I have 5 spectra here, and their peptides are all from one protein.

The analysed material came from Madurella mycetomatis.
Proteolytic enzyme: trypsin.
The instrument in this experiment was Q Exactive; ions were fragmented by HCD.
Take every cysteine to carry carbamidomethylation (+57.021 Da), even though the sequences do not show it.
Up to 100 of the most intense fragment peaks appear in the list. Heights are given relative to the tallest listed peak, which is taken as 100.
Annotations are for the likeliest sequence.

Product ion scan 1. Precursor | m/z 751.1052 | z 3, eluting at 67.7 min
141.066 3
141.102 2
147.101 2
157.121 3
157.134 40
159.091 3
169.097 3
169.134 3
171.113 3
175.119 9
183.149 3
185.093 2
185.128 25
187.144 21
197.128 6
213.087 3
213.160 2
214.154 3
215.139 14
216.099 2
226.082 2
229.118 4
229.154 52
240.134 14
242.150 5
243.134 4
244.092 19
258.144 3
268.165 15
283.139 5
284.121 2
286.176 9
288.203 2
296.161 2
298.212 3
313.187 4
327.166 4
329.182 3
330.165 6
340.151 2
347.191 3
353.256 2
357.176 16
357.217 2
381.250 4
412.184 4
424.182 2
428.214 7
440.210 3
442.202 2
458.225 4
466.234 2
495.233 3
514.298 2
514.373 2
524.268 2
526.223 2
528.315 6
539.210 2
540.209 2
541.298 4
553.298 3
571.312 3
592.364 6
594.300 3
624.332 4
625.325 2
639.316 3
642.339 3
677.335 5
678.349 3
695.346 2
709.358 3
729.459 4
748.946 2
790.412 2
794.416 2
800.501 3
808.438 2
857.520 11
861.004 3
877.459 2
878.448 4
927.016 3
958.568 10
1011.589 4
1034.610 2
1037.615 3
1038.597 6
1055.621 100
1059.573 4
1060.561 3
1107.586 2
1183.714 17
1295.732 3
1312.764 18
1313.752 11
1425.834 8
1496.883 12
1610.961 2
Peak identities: 157.134: a2; 175.119: y1; 185.128: b2; 187.144: int. IT-28; 197.128: int. IT-18; 214.154: int. QL-28; 215.139: int. IT; 216.099: int. NT; 229.118: int. LD; 240.134: int. EK-18; 242.150: int. QL; 243.134: int. LE; 244.092: int. DQ; 258.144: int. EK; 268.165: b3-18; 286.176: b3; 288.203: y2; 298.212: int. LAL; 313.187: int. QLA; 327.166: int. PTGA; 329.182: int. NTL; 330.165: int. TLD; 357.176: int. LDQ; 381.250: b4-18; 428.214: int. DQLA; 458.225: int. TLDQ; 514.373: y4; 528.315: y10^2; 592.364: y11^2; 624.332: b6-18; 625.325: b6-17; 642.339: b6; 729.459: y6; 748.946: y14^2; 800.501: y7; 857.520: y8; 861.004: y16-17^2; 927.016: y17^2; 958.568: y9; 1037.615: y10-18; 1038.597: y10-17; 1055.621: y10; 1183.714: y11; 1295.732: y12-17; 1312.764: y12; 1425.834: y13; 1496.883: y14
Match: AITLDQLALEKPTGANTLLLR - very strong

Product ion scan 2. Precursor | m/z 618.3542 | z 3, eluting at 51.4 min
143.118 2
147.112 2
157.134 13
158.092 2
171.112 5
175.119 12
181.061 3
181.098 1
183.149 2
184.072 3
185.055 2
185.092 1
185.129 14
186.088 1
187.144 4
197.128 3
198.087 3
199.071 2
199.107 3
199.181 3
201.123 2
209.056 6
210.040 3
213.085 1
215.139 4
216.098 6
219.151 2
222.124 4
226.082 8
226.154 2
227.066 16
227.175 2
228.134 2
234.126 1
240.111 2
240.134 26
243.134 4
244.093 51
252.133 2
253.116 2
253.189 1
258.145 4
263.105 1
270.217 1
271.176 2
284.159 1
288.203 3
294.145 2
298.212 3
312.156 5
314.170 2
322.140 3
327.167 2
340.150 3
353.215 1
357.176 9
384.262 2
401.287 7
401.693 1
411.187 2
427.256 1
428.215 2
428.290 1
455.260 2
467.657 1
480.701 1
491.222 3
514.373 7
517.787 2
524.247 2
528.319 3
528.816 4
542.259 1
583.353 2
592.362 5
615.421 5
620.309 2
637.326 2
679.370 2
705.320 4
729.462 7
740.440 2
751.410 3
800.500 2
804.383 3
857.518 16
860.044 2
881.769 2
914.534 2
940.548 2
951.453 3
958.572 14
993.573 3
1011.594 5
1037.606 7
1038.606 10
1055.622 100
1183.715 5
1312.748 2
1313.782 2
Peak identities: 157.134: int. LA-28; 158.092: y1-17; 171.112: int. PT-28; 175.119: y1; 181.098: int. PT-18; 185.129: int. LA; 186.088: int. AN; 187.144: int. TL-28; 197.128: int. TL-18; 199.107: int. PT; 199.181: int. LL-28; 215.139: int. TL; 216.098: a2; 226.082: b2-18; 226.154: int. KP; 227.066: b2-17; 227.175: int. LL; 240.134: int. EK-18; 243.134: int. LE; 244.093: b2; 258.145: int. EK; 271.176: y2-17; 288.203: y2; 298.212: int. LAL; 314.170: int. ALE; 327.167: int. PTGA; 340.150: b3-17; 357.176: b3; 384.262: y3-17; 401.287: y3; 411.187: b4-17; 427.256: int. LALE; 428.215: b4; 514.373: y4; 528.319: y10^2; 528.816: y10^2+i; 542.259: int. PTGANT; 583.353: y11-18^2; 592.362: y11^2; 615.421: y5; 729.462: y6; 800.500: y7; 857.518: y8; 958.572: y9; 1037.606: y10-18; 1055.622: y10; 1183.715: y11; 1312.748: y12
Match: DQLALEKPTGANTLLLR - very strong

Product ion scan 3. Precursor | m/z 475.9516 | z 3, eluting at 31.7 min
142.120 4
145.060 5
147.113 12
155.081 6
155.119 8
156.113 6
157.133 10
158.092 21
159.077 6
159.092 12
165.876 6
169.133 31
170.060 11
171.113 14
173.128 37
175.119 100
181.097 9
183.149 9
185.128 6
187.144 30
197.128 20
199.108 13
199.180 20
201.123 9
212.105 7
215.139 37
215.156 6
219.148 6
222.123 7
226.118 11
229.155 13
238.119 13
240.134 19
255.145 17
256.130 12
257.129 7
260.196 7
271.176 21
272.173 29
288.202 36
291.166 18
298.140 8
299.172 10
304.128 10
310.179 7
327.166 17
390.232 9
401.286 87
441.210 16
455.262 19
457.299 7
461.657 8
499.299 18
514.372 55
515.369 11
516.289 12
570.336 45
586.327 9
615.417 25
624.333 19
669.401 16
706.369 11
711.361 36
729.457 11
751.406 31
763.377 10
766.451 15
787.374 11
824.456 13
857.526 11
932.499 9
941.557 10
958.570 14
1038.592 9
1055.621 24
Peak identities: 158.092: y1-17; 175.119: y1; 215.139: a2; 238.119: int. PTG-18; 256.130: int. PTG; 271.176: y2-17; 288.202: y2; 327.166: int. PTGA; 401.286: y3; 441.210: int. PTGAN; 514.372: y4; 615.417: y5; 729.457: y6; 857.526: y8; 941.557: y9-17; 958.570: y9; 1038.592: y10-17; 1055.621: y10
Match: LEKPTGANTLLLR - very strong

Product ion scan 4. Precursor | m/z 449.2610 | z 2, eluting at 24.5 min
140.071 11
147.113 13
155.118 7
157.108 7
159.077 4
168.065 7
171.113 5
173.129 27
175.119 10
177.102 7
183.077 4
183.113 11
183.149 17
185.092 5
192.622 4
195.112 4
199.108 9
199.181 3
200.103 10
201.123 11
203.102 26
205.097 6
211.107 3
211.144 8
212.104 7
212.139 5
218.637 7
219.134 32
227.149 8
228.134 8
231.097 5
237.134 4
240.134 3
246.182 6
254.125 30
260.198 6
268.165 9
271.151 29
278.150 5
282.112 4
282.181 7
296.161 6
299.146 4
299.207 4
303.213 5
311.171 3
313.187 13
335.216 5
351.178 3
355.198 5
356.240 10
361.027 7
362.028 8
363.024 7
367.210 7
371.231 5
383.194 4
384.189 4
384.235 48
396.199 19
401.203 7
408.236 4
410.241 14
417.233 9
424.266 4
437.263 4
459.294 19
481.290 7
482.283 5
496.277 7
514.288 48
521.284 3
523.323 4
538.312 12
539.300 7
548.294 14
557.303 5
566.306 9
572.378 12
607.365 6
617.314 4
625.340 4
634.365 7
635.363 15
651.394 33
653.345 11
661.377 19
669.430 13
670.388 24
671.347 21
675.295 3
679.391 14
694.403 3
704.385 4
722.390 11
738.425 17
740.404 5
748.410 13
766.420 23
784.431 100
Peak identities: 201.123: y2-18; 211.107: b2-17; 219.134: y2; 228.134: b2; 278.150: int. PPT-18; 296.161: int. PPT; 356.240: a3; 367.210: b3-17; 383.194: int. PPTS; 384.235: b3; 417.233: y4; 481.290: b4; 496.277: y5-18; 514.288: y5; 651.394: a6; 661.377: b6-18; 670.388: y6; 679.391: b6; 738.425: a7; 748.410: b7-18; 766.420: b7; 784.431: y7
Match: INRPPTSL - very strong

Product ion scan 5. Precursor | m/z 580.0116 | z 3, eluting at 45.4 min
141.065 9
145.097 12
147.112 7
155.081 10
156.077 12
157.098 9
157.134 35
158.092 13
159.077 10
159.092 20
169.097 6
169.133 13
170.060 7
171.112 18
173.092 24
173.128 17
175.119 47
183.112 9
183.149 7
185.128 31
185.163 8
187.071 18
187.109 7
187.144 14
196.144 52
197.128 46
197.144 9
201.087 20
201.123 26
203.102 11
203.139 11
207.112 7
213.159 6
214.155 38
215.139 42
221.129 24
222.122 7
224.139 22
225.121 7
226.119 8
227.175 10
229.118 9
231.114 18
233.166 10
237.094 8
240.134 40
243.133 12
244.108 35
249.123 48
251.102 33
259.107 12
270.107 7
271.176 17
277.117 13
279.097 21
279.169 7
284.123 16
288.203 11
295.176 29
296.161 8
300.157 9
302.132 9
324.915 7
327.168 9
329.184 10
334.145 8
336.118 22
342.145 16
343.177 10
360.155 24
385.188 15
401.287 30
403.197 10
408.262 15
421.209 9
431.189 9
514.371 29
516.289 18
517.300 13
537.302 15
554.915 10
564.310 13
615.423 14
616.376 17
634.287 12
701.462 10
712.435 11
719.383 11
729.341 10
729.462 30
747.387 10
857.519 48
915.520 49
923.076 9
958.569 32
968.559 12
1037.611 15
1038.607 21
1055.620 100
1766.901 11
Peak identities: 158.092: y1-17; 175.119: y1; 214.155: a2; 224.139: b2-18; 225.121: b2-17; 271.176: y2-17; 288.203: y2; 295.176: b3-18; 296.161: b3-17; 327.168: int. PTGA; 329.184: int. NTL; 401.287: y3; 408.262: b4-18; 514.371: y4; 537.302: b5-18; 615.423: y5; 712.435: y6-17; 729.462: y6; 857.519: y8; 958.569: y9; 1037.611: y10-18; 1055.620: y10
Match: QLALEKPTGANTLLLR - very strong

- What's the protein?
  Large ribosomal subunit protein uL15/eL18 domain-containing protein (MMYC01_210190, A0A175VPD6).

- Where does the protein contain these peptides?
  INRPPTSL (56-63), AITLDQLALEKPTGANTLLLR (119-139), DQLALEKPTGANTLLLR (123-139), QLALEKPTGANTLLLR (124-139), LEKPTGANTLLLR (127-139).

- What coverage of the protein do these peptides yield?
  29 of 184 residues covered (16%).